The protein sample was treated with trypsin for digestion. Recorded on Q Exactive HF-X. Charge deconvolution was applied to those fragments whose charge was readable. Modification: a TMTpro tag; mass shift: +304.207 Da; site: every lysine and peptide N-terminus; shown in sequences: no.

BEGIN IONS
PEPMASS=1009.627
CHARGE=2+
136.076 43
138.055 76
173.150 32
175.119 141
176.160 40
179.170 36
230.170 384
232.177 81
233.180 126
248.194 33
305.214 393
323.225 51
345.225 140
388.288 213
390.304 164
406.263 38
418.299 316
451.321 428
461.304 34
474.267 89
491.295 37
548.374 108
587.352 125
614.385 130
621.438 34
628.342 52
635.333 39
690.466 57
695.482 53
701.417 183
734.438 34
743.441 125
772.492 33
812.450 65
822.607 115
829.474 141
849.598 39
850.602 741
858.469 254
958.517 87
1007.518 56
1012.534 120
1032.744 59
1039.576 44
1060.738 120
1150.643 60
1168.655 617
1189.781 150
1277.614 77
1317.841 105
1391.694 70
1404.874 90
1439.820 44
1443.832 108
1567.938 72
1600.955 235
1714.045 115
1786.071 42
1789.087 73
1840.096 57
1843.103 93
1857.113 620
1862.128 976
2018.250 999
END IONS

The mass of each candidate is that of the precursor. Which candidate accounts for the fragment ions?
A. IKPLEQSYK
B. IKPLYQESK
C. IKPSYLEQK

Option A. Matching the b and y ions to the spectrum gives 14 for A, 8 for B and 6 for C.

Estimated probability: 0.99
Assignments:
- immonium Y, 136.076
- whole tag, 305.214
- a1+, 390.304
- b1+, 418.299
- y1+, 451.321
- y2+, 614.385
- y3+, 701.417
- int KPLE, 772.492
- y4-NH3+, 812.450
- a2+, 822.607
- y4+, 829.474
- b2+, 850.602
- y5+, 958.517
- a4+, 1032.744
- b4+, 1060.738
- y7-H2O+, 1150.643
- y7+, 1168.655
- b5+, 1189.781
- b6+, 1317.841
- b7+, 1404.874
- b8+, 1567.938
- y8+, 1600.955
- parent+, 2018.250